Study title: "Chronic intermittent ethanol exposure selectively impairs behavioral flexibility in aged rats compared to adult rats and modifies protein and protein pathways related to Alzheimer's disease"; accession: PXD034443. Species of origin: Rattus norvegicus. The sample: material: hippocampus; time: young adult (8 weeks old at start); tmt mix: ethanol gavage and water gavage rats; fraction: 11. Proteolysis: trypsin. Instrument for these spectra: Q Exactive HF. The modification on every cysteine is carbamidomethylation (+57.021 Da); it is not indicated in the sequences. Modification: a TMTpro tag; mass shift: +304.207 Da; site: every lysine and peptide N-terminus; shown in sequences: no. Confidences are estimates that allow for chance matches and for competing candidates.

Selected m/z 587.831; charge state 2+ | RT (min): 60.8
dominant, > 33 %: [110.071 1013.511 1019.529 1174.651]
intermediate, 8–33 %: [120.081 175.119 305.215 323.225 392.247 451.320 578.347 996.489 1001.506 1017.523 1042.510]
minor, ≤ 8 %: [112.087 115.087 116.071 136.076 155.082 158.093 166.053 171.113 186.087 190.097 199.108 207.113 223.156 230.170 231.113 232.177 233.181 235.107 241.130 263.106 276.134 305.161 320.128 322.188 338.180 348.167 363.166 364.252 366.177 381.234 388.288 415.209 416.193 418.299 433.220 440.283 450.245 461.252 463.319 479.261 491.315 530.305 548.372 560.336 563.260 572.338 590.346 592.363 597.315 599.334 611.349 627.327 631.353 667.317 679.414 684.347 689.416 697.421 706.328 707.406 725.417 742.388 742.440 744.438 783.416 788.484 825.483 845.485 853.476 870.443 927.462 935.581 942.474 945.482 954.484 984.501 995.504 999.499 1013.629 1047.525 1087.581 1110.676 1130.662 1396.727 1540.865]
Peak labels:
| m/z | ion |
|---|---|
| 175.119 | y1 +R |
| 322.188 | y2 +F |
| 450.245 | y3 +Q |
| 597.315 | y4 +F |
| 684.347 | y5 +S |
| 783.416 | y6 +V |
| 392.247 | b1 +S |
| 491.315 | b2 +V |
| 578.347 | b3 +S |
| 725.417 | b4 +F |
| 853.476 | b5 +Q |
| 158.093 | y1-NH3 |
| 305.161 | y2-NH3 |
| 433.220 | y3-NH3 |
| 667.317 | y5-NH3 |
| 560.336 | b3-H2O |
| 707.406 | b4-H2O |
| 364.252 | a1 |
| 463.319 | a2 |
| 697.421 | a4 |
| 825.483 | a5 |
| 1174.651 | p |
| 112.087 | immonium R-NH3 |
| 120.081 | immonium F |
| 305.215 | cleaved tag |
Candidate sequences: {"SVSFQFR": "99%"}
Modified residues: only the fixed ones; Measured neutral mass: 1173.647 Da